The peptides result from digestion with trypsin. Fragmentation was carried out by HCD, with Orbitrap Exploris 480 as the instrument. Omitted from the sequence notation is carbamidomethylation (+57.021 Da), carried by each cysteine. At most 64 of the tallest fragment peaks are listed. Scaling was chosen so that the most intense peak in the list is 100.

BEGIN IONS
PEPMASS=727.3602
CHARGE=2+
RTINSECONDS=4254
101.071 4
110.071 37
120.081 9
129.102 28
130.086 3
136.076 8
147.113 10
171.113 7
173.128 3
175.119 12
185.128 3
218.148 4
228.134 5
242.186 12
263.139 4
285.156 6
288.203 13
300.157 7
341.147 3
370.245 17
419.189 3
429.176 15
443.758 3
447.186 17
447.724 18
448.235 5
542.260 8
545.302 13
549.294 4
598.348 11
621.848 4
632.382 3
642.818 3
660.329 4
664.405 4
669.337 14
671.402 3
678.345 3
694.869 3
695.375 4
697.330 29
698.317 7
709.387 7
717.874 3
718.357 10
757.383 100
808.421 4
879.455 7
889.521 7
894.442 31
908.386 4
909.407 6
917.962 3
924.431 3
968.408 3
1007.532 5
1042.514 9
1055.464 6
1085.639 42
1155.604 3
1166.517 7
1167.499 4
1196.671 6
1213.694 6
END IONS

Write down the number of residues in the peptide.
The peptide is 12 residues long.

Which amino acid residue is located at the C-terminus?
R, that is, arginine.

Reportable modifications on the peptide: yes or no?
Yes, record cyclisation to pyroglutamate on the N-terminus.

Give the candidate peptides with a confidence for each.
(pyro)-QSFTLHPDQELR
Confidence in the match: 0.99
Competing matches: none found

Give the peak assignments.
101.071 immonium Q, 110.071 immonium H, 120.081 immonium F, 175.119 y1, 288.203 y2, 341.147 internal-PDQ, 419.189 a4, 429.176 b4-18, 447.186 b4, 447.724 y7^2, 542.260 b5-18, 545.302 y4, 660.329 y5, 669.337 a6, 697.330 b6, 718.357 p-18^2, 757.383 y6, 894.442 y7, 909.407 b8, 1007.532 y8, 1166.517 b10

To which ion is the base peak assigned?
mz=757.383; ion=y6; description=the last 6 residues (PDQELR), charge 1+

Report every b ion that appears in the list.
b4, b6, b8 and b10.

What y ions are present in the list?
y1, y2, y4, y5, y6, y7 and y8.